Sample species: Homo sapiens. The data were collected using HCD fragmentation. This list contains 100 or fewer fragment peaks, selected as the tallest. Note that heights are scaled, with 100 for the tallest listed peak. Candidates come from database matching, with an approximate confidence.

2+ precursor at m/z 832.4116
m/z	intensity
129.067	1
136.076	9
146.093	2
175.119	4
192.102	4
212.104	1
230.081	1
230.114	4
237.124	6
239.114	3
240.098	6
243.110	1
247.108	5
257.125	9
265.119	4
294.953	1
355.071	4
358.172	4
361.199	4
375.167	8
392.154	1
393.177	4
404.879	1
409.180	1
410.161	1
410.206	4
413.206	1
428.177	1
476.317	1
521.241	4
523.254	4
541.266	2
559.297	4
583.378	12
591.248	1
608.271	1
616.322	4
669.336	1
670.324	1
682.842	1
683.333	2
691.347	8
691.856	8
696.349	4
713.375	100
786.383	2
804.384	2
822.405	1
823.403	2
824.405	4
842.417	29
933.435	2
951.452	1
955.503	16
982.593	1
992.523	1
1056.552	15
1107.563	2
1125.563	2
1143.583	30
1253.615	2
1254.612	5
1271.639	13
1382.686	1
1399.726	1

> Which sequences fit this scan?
{"YTQQSTLEPGPTWR": 0.99}

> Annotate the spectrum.
136.08 is immonium Y | 175.12 is y1 | 212.10 is int TQ-H2O | 230.11 is int TQ | 237.12 is a2 | 247.11 is b2-H2O | 257.13 is int QQ | 265.12 is b2 | 358.17 is int TQQ | 361.20 is y2 | 375.17 is b3-H2O | 393.18 is b3 | 521.24 is b4 | 559.30 is y4 | 591.25 is b5-NH3 | 608.27 is b5 | 616.32 is y5 | 691.35 is y12-H2O^2 | 696.35 is y6-NH3 | 713.38 is y6 | 804.38 is b7-H2O | 822.41 is b7 | 823.40 is prec-H2O^2 | 824.41 is y7-H2O | 842.42 is y7 | 933.44 is b8-H2O | 951.45 is b8 | 955.50 is y8 | 1056.55 is y9 | 1125.56 is y10-H2O | 1143.58 is y10 | 1254.61 is y11-NH3 | 1271.64 is y11 | 1382.69 is y12-NH3